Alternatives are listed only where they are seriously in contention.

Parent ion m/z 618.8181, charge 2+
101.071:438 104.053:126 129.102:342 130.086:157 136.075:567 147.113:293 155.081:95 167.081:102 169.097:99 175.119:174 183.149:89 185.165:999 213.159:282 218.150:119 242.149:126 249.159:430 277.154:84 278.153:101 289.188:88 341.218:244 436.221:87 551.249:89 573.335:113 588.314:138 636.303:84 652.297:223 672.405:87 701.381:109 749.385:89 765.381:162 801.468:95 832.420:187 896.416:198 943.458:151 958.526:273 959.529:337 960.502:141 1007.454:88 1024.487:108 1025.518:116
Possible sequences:
  VIQMLTDM(+15.99)AAK (very strong)
Modified residues: oxidation on M8
Elemental formula: C52H93N13O17S2
Precursor error: -3.0 ppm
Share of listed intensity explained: 57%
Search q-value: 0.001
Order taken from the database: V1-I2
Explained peaks: 101.071: Imm-Q; 104.053: Imm-M; 129.102: y1-H2O; 130.086: y1-NH3; 147.113: y1; 185.165: a2; 213.159: b2; 218.150: y2; 242.149: int(IQ); 289.188: y3; 341.218: b3; 436.221: y4; 551.249: y5; 652.297: y6; 701.381: y7-CH4SO; 765.381: y7; 832.420: y8-CH4SO; 896.416: y8; 1007.454: y9-NH3; 1024.487: y9

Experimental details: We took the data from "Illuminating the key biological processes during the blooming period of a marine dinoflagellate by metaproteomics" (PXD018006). The sample was taken from Prorocentrum donghaiense. Conditions of this sample: material: cells (field phytoplankton); setting: coastal sea, dinoflagellate bloom area; extract: tryptic peptides, high-pH reversed-phase fraction. The peptides result from digestion with trypsin. MS instrument: Q Exactive HF | fragmentation: HCD.